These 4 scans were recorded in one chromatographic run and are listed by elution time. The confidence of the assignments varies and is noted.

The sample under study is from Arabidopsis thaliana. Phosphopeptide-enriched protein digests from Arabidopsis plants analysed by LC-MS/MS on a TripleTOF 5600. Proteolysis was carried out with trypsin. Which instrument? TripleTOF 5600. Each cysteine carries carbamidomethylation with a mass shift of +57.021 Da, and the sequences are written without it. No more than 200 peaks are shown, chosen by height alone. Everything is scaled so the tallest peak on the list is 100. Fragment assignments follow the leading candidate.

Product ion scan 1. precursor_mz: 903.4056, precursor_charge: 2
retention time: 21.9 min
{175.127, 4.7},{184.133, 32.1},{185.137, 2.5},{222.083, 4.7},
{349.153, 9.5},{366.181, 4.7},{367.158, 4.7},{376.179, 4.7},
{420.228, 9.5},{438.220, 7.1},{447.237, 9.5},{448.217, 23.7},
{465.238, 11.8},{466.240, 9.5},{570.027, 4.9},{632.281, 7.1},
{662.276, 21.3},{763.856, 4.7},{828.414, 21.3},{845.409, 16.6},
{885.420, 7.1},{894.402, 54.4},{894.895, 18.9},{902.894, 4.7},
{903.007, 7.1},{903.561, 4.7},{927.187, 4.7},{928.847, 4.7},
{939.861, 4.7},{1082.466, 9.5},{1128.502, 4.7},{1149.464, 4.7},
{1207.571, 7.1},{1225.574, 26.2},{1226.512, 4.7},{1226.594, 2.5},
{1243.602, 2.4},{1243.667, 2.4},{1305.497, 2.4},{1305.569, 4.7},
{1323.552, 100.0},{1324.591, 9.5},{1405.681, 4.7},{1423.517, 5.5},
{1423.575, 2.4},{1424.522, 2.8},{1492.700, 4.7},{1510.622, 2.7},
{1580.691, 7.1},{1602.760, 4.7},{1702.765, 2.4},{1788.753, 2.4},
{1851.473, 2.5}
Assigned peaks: y7 828.414, y9 1082.466, y11 1226.512, y12 1323.552, y12^2+ 662.276, y15 1580.691, y11-H3PO4 1128.502, y12-H3PO4 1225.574, y12-H2O 1305.569, b4-H2O 366.181, b4-NH3 367.158, b5-H2O 465.238, precursor-H2O^2+ 894.402
Candidates:
1) QPASVPGSSS[+79.9663]PVENVDR, 70%
2) QPASVPGSS[+79.9663]SPVENVDR, 15%

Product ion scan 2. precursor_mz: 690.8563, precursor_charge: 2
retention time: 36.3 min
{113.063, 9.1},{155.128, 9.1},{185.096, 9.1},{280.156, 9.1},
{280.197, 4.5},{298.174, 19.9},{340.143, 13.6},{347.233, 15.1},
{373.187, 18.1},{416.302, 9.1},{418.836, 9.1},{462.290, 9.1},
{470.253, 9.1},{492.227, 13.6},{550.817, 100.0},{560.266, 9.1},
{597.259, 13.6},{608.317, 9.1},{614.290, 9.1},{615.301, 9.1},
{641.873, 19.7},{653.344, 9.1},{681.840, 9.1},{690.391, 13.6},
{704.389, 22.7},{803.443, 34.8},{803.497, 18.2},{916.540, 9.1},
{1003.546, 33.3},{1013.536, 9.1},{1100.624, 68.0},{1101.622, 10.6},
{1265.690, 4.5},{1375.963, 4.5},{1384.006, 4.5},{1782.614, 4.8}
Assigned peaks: y3 347.233, y6 704.389, y7 803.443, y8 916.540, y10 1100.624, y10^2+ 550.817, precursor-H3PO4^2+ 641.873, precursor-H2O^2+ 681.840, y10 iso1 1101.622
Candidates:
1) S[+79.9663]IPSIVELDSLK, 90%

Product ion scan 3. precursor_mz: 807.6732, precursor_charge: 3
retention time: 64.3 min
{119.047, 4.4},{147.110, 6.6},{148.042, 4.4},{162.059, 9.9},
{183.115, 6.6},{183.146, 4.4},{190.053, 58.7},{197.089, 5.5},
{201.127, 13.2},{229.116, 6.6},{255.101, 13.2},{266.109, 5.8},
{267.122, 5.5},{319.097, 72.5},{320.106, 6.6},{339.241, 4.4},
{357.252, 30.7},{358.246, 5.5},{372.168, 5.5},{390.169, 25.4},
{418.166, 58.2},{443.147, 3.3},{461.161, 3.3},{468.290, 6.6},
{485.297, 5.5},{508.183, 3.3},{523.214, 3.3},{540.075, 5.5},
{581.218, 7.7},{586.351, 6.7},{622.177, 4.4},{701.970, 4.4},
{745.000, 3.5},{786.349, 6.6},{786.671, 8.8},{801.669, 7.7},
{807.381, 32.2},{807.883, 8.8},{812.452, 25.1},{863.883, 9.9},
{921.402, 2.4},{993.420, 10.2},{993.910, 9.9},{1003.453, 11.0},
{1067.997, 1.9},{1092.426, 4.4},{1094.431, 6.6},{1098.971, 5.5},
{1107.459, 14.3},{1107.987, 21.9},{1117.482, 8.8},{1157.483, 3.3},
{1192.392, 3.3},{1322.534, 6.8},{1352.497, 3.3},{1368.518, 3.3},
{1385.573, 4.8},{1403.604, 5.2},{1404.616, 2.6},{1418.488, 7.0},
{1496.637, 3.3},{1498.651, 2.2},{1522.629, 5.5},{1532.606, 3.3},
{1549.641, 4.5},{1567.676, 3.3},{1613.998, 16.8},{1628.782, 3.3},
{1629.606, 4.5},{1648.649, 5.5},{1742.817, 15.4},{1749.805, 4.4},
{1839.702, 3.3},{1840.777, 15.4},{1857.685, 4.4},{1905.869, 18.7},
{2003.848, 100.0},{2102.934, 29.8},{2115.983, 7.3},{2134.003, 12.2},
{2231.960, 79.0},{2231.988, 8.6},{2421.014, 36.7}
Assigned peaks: y3 357.252, y5 586.351, y7 812.452, y14^2+ 863.883, y15 1840.777, y16 2003.848, y17 2102.934, y18 2231.960, b1 190.053, b2 319.097, b3 418.166, b4 581.218, y3-H2O 339.241, y4-NH3 468.290, y14-H3PO4 1628.782, y15-H3PO4 1742.817, y16-H3PO4 1905.869, y16-H2O^2+ 993.420, y16-NH3^2+ 993.910, y18-H3PO4 2134.003, y18-H2O^2+ 1107.459, y18-NH3^2+ 1107.987, a1 162.059, a3 390.169, precursor-H2O^3+ 801.669, precursor 2421.014
Candidates:
1) [+42.0106]-M[+15.9949]EVYNDDTEMRS[+79.9663]PETQPIK, 85%

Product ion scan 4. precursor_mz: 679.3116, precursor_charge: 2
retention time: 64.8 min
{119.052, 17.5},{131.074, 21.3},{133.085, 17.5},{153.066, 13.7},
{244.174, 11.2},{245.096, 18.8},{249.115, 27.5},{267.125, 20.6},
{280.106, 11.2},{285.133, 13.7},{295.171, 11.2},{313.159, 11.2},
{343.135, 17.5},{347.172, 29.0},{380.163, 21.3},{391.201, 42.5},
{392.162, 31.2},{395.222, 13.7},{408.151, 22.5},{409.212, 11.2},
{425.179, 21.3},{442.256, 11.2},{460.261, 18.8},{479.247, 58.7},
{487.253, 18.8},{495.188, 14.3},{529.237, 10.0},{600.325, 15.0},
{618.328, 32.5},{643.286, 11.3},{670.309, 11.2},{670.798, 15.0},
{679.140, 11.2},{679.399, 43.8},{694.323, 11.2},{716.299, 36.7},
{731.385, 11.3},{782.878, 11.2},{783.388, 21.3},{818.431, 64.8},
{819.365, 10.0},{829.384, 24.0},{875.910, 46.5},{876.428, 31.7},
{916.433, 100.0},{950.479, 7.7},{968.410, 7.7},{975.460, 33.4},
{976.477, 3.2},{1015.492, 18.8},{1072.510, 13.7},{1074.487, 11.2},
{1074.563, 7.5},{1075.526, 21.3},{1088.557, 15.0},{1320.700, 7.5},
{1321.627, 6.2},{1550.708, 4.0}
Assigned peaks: y6 716.299, y7 829.384, y8 916.433, y9 1015.492, y10 1072.510, b4 343.135, b6 529.237, y4-H3PO4 460.261, y6-H3PO4 618.328, y8-H3PO4 818.431, y11-H3PO4 1088.557, b5-NH3 425.179, precursor-H2O^2+ 670.309, precursor-NH3^2+ 670.798
Candidates:
1) GNNGVSIGTFS[+79.9663]PK, 98%